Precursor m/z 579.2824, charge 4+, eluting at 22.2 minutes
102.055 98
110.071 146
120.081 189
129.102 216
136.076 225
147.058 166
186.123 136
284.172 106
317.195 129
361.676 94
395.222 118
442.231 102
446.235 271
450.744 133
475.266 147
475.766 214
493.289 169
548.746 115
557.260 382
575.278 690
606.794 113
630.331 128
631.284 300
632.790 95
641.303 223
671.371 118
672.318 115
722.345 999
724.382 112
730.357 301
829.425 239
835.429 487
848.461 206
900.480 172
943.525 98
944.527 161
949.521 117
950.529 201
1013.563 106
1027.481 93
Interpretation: KGHAVNYNNDVC(+71.04)VVVSMEHK, 0.40
Observed mass: 2313.100 Da
Annotation:
102.055 98 immonium E
110.071 146 immonium H
120.081 189 none
129.102 216 y1-H2O
136.076 225 immonium Y
147.058 166 none
186.123 136 b2
284.172 106 y2
317.195 129 none
361.676 94 none
395.222 118 none
442.231 102 none
446.235 271 none
450.744 133 none
475.266 147 none
475.766 214 none
493.289 169 b5
548.746 115 b10-NH3++
557.260 382 b10++
575.278 690 none
606.794 113 b11++
630.331 128 none
631.284 300 y5
632.790 95 none
641.303 223 none
671.371 118 none
672.318 115 none
722.345 999 none
724.382 112 none
730.357 301 y6
829.425 239 y7
835.429 487 none
848.461 206 none
900.480 172 none
943.525 98 none
944.527 161 none
949.521 117 none
950.529 201 none
1013.563 106 none
1027.481 93 none

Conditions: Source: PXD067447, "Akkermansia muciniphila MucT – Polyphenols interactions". This sample is of Akkermansia muciniphila ATCC BAA-835 origin. Experimental condition: strain: MucT (ATCC BAA-835); material: cells; medium: basal medium; treatment: vehicle control; time: 21 h. The peptides result from digestion with trypsin. Run on Orbitrap Exploris 480, fragmented with HCD.